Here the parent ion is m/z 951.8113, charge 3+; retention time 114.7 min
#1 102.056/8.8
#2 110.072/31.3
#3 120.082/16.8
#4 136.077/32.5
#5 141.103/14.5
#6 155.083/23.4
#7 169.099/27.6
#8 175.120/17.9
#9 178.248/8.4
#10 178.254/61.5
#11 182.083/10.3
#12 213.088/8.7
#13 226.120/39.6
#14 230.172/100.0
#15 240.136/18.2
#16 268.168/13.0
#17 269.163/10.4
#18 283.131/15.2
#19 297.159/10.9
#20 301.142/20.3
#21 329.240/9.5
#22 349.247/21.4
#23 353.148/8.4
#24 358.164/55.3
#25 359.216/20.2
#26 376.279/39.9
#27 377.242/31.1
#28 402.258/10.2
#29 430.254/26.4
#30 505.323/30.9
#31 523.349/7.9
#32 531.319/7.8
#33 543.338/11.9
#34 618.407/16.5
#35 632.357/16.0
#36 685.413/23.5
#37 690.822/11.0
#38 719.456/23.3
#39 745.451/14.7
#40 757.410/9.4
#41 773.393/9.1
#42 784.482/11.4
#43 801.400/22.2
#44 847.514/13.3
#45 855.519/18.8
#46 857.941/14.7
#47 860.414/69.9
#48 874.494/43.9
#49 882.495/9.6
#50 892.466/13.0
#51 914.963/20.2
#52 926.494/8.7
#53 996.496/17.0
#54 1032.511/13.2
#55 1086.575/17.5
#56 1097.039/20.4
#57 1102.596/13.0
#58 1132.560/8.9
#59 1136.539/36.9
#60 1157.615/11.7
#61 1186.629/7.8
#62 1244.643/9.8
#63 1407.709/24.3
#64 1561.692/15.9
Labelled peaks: intact tag = 230.172 | b6 = 874.494 | int(GPA) = 226.120 | immonium Y = 136.077 | immonium H = 110.072 | b1 = 377.242 | b11 = 1407.709 | b13++ = 801.400 | a1 = 349.247 | b15++ = 914.963 | int(PAA) = 240.136 | b8 = 1086.575 | b16++ = 996.496 | immonium F = 120.082 | b14++ = 857.941 | b5 = 745.451 | int(PGL) = 268.168 | b9 = 1157.615 | int(GPAA) = 297.159 | y1 = 182.083 | b10 = 1244.643 | y8-H2O = 773.393 | immonium E = 102.056 | b3 = 531.319
Likeliest peptide: (tmt)-FPGLTEPDASYHGLNYAEALGPAAY [0.98]
Calculated monoisotopic mass: 2852.3860 Da; Precursor mass error: +9.1 ppm; Matched intensity: 41%; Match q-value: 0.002; Taxon: Desulfitobacterium hafniense; Measured neutral mass: 2852.412 Da; Specificity: one end was not made by the enzyme; Stretches of unproven order: P2-G3, L4-T5, P7-D8, H12-G13, A17-A24

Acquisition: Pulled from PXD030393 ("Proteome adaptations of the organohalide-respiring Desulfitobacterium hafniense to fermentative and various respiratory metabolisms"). The biological source of the sample is Desulfitobacterium hafniense DCB-2. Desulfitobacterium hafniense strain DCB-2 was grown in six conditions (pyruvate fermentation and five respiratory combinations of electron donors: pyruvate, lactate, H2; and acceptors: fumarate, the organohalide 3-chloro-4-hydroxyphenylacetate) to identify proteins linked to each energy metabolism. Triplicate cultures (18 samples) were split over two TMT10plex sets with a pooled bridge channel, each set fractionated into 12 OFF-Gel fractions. Conditions of this sample: strain: DCB-2; material: cells; extract: OFF-Gel peptide fraction; fraction: 01. Protein cleavage by trypsin. Tandem mass spectra were obtained on Orbitrap Fusion Lumos by means of HCD fragmentation.